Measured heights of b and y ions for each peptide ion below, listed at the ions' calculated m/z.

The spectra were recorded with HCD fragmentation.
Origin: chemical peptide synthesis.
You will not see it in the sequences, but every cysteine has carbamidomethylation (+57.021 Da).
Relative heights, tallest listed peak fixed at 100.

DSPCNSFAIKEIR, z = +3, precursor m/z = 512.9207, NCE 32
picco 175.12: 11 = y1, picco 203.07: 28 = b2, picco 273.17: 10 = y4^2+,
picco 288.20: 42 = y2, picco 329.72: 9 = y5^2+, picco 365.23: 8 = y6^2+,
picco 417.25: 29 = y3, picco 438.77: 7 = y7^2+, picco 482.28: 11 = y8^2+,
picco 539.31: 36 = y9^2+, picco 545.34: 53 = y4, picco 619.32: 100 = y10^2+,
picco 658.42: 26 = y5, picco 667.85: 98 = y11^2+, picco 711.36: 1 = y12^2+,
picco 729.46: 29 = y6, picco 876.53: 13 = y7, picco 963.56: 14 = y8,
picco 1077.61: 18 = y9, picco 1237.64: 6 = y10

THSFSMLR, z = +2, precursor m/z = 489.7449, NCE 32
picco 175.12: 10 = y1, picco 239.11: 48 = b2, picco 288.20: 1 = y2,
picco 326.15: 6 = b3, picco 419.24: 2 = y3, picco 439.22: 19 = y7^2+,
picco 473.21: 1 = b4, picco 506.28: 7 = y4, picco 560.25: 1 = b5,
picco 653.34: 24 = y5, picco 691.29: 1 = b6, picco 740.38: 100 = y6,
picco 804.37: 1 = b7, picco 877.43: 1 = y7

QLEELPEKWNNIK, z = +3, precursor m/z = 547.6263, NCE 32
picco 147.11: 17 = y1, picco 242.15: 4 = b2, picco 260.20: 5 = y2,
picco 371.19: 1 = b3, picco 374.24: 4 = y3, picco 401.73: 8 = y6^2+,
picco 466.25: 3 = y7^2+, picco 488.28: 9 = y4, picco 514.78: 100 = y8^2+,
picco 571.32: 28 = y9^2+, picco 577.30: 1 = b9^2+, picco 613.32: 1 = b5,
picco 635.84: 12 = y10^2+, picco 674.36: 28 = y5, picco 700.36: 30 = y11^2+,
picco 756.91: 5 = y12^2+, picco 802.46: 16 = y6, picco 931.50: 9 = y7,
picco 1028.55: 28 = y8

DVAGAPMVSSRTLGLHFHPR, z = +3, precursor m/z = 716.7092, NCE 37
picco 175.12: 13 = y1, picco 215.10: 33 = b2, picco 272.17: 12 = y2,
picco 286.14: 9 = b3, picco 343.16: 18 = b4, picco 409.23: 10 = y3,
picco 556.30: 9 = y4, picco 660.87: 5 = y11^2+, picco 693.36: 8 = y5,
picco 704.38: 17 = y12^2+, picco 753.92: 13 = y13^2+, picco 819.44: 19 = y14^2+,
picco 863.46: 7 = y7, picco 867.96: 100 = y15^2+, picco 903.48: 11 = y16^2+,
picco 931.99: 41 = y17^2+, picco 967.51: 63 = y18^2+

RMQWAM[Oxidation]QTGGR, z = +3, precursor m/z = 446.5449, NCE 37
picco 175.12: 100 = y1, picco 208.61: 1 = b3^2+, picco 232.14: 2 = y2,
picco 288.15: 13 = b2, picco 289.16: 22 = y3, picco 301.65: 2 = b4^2+,
picco 333.16: 1 = y6^2+, picco 390.21: 23 = y4, picco 410.68: 2 = b6^2+,
picco 416.21: 31 = b3, picco 518.27: 16 = y5, picco 582.26: 4 = b10^2+,
picco 602.29: 28 = b4, picco 665.30: 4 = y6, picco 673.32: 22 = b5,
picco 820.36: 2 = b6

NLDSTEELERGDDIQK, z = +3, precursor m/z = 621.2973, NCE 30
picco 138.09: 1 = y2^2+, picco 147.11: 9 = y1, picco 228.13: 17 = b2,
picco 275.17: 6 = y2, picco 343.16: 4 = b3, picco 388.26: 8 = y3,
picco 416.22: 1 = y7^2+, picco 430.19: 1 = b4, picco 480.74: 1 = y8^2+,
picco 503.28: 5 = y4, picco 537.28: 4 = y9^2+, picco 601.80: 7 = y10^2+,
picco 666.33: 11 = y11^2+, picco 675.33: 1 = y6, picco 716.85: 11 = y12^2+,
picco 760.37: 35 = y13^2+, picco 817.88: 100 = y14^2+, picco 831.43: 2 = y7,
picco 874.42: 5 = y15^2+, picco 960.47: 2 = y8, picco 1073.56: 1 = y9,
picco 1202.60: 1 = y10

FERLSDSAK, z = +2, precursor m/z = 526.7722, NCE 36
picco 147.11: 70 = y1, picco 218.15: 18 = y2, picco 277.12: 3 = b2,
picco 305.18: 36 = y3, picco 374.68: 4 = b6^2+, picco 388.72: 7 = y7^2+,
picco 418.20: 2 = b7^2+, picco 420.21: 2 = y4, picco 433.22: 8 = b3,
picco 453.24: 2 = y8^2+, picco 507.24: 2 = y5, picco 546.30: 2 = b4,
picco 620.33: 7 = y6, picco 633.34: 2 = b5, picco 748.36: 100 = b6,
picco 776.43: 2 = y7, picco 835.39: 48 = b7, picco 905.47: 3 = y8,
picco 906.43: 34 = b8

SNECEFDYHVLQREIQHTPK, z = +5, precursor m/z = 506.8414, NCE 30
picco 147.11: 24 = y1, picco 202.08: 67 = b2, picco 241.64: 4 = y4^2+,
picco 244.17: 100 = y2, picco 331.12: 37 = b3, picco 345.21: 16 = y3,
picco 362.21: 3 = y6^2+, picco 417.24: 6 = y10^3+, picco 450.26: 13 = y11^3+,
picco 482.27: 6 = y4, picco 491.16: 3 = b4, picco 495.95: 52 = y12^3+,
picco 504.78: 4 = y8^2+, picco 550.30: 72 = y13^3+, picco 568.81: 14 = y9^2+,
picco 588.64: 80 = y14^3+, picco 610.33: 4 = y5, picco 625.35: 40 = y10^2+,
picco 637.67: 89 = y15^3+, picco 674.89: 43 = y11^2+, picco 680.68: 37 = y16^3+,
picco 734.02: 7 = y17^3+, picco 743.42: 23 = y12^2+, picco 824.95: 8 = y13^2+,
picco 882.46: 13 = y14^2+, picco 956.00: 5 = y15^2+

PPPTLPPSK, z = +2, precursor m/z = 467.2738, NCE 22
picco 147.11: 4 = y1, picco 195.11: 11 = b2, picco 234.14: 1 = y2,
picco 331.20: 2 = y3, picco 370.22: 23 = y7^2+, picco 418.75: 100 = y8^2+,
picco 428.25: 9 = y4, picco 506.30: 7 = b5, picco 541.33: 1 = y5,
picco 603.35: 1 = b6, picco 642.38: 1 = y6, picco 739.43: 38 = y7,
picco 787.43: 4 = b8, picco 836.49: 13 = y8

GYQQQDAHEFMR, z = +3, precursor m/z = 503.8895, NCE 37
picco 175.12: 65 = y1, picco 221.09: 14 = b2, picco 306.16: 20 = y2,
picco 349.15: 3 = b3, picco 360.17: 48 = y5^2+, picco 395.69: 25 = y6^2+,
picco 453.23: 63 = y3, picco 517.23: 3 = y8^2+, picco 582.27: 100 = y4,
picco 719.33: 59 = y5, picco 790.37: 52 = y6, picco 905.39: 42 = y7,
picco 1033.45: 24 = y8

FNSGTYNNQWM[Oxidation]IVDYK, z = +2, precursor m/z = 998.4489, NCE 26
picco 147.11: 18 = y1, picco 262.12: 31 = b2, picco 310.18: 72 = y2,
picco 349.15: 10 = b3, picco 425.20: 100 = y3, picco 507.22: 8 = b5,
picco 524.27: 59 = y4, picco 637.36: 32 = y5, picco 670.28: 4 = b6,
picco 745.34: 3 = y11^2+, picco 784.39: 29 = y6, picco 824.38: 4 = y13^2+,
picco 867.89: 26 = y14^2+, picco 898.37: 4 = b8, picco 970.47: 41 = y7,
picco 1026.43: 8 = b9, picco 1098.53: 17 = y8, picco 1212.57: 37 = y9,
picco 1326.61: 36 = y10, picco 1359.54: 3 = b11, picco 1489.68: 16 = y11,
picco 1647.75: 5 = y13

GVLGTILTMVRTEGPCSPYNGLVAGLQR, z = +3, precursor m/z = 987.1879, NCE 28
picco 157.10: 14 = b2, picco 175.12: 39 = y1, picco 270.18: 11 = b3,
picco 327.20: 12 = b4, picco 428.25: 10 = b5, picco 473.28: 14 = y4,
picco 544.32: 19 = y5, picco 643.39: 16 = y6, picco 766.39: 8 = y14^2+,
picco 813.49: 21 = y8, picco 859.42: 10 = y16^2+, picco 927.54: 14 = y9,
picco 1017.01: 12 = b19^2+, picco 1037.53: 33 = y19^2+, picco 1102.55: 12 = b21^2+,
picco 1103.05: 31 = y20^2+, picco 1153.57: 84 = y21^2+, picco 1187.65: 41 = y11,
picco 1210.11: 100 = y22^2+, picco 1266.66: 53 = y23^2+, picco 1317.18: 20 = y24^2+,
picco 1345.69: 42 = y25^2+